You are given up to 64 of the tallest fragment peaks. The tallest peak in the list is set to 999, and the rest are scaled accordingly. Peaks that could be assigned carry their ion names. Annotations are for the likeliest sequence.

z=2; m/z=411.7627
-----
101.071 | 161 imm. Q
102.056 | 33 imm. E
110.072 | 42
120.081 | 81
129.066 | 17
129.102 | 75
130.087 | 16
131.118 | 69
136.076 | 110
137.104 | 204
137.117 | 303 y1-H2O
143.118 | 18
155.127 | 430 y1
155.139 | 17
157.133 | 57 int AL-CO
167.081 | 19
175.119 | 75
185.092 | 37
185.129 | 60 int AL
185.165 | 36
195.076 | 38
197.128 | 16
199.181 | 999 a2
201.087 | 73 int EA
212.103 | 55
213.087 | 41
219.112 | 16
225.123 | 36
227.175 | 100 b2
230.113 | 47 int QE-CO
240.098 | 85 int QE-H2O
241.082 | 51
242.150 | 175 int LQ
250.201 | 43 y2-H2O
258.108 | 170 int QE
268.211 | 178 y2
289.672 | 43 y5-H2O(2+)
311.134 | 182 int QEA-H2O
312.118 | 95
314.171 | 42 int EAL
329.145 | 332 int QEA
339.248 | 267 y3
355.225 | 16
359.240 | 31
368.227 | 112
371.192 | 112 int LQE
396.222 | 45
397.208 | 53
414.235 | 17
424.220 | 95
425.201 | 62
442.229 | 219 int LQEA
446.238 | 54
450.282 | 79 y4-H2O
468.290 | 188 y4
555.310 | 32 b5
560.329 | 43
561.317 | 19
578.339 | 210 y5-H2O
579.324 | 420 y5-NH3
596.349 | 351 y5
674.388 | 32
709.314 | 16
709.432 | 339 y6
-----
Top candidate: LLQEALK(+8) 0.99
Monoisotopic mass: 821.5102 Da
Cleavages seen: 6 of 6
Species: Homo sapiens
Residues whose order the peaks leave open: none

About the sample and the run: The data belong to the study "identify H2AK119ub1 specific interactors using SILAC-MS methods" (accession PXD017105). The sample analysed here came from Homo sapiens. Sample conditions: strain: HEK293T; material: nuclear extract pull-down; extract: mononucleosome pull-down, in-gel digest; bait: H2AK119ub1 mononucleosome and unmodified H2A mononucleosome mixed. Proteins were digested with trypsin. How were the spectra acquired? On Q Exactive, using HCD.